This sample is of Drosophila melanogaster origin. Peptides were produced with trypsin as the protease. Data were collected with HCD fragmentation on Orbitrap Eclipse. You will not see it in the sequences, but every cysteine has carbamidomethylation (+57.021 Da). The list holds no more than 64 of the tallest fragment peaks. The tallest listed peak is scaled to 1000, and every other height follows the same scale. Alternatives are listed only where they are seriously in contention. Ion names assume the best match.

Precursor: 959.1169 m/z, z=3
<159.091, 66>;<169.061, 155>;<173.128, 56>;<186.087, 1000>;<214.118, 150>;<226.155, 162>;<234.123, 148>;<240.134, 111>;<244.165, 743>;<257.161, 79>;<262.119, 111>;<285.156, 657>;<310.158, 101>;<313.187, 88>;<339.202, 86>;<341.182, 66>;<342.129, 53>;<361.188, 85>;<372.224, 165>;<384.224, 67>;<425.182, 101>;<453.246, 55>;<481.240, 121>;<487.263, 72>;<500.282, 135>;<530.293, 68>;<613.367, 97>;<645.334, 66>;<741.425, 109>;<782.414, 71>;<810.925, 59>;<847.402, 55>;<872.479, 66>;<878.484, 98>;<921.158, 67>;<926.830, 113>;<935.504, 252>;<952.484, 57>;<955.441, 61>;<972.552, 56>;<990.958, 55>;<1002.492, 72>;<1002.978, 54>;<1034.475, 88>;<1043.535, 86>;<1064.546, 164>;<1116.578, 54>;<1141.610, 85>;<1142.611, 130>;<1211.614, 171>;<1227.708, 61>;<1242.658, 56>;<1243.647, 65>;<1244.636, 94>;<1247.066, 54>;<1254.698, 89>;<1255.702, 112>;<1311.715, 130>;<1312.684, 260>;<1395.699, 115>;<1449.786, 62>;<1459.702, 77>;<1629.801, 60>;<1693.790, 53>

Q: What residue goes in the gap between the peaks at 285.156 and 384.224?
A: It works out to 99.068, which fits valine (V) (residue mass 99.068).

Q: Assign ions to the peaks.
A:
- 244.17: y2+ +PK
- 372.22: y4+ +GA
- 500.28: y5+ +Q
- 613.37: y6+ +I
- 741.43: y7+ +Q
- 878.48: y8+ +H
- 935.50: y9+ +G
- 1064.55: y10+ +E
- 1211.61: y11+ +F
- 1459.70: y13+ +M[Oxidation]T
- 1693.79: y15+ +SF
- 847.40: y15++
- 955.44: y17++ +TD
- 990.96: y18++ +A
- 1034.48: y19++ +S
- 186.09: b2+ +AN
- 285.16: b3+ +V
- 384.22: b4+ +V
- 645.33: b6+ +NF
- 226.16: y2-H2O+
- 1395.70: y13-CH4SO+
- 1629.80: y15-CH4SO+
- 169.06: b2-NH3+
- 481.24: b5-NH3+
- 257.16: a3+
- 214.12: internal-NV
- 234.12: internal-NF-CO
- 262.12: internal-NF
- 313.19: internal-NVV
- 361.19: internal-VNF
- 425.18: internal-NFY

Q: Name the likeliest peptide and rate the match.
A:
- ANVVNFYSATDSFM[Oxidation]TFEGHQIQGAPK, probability 0.99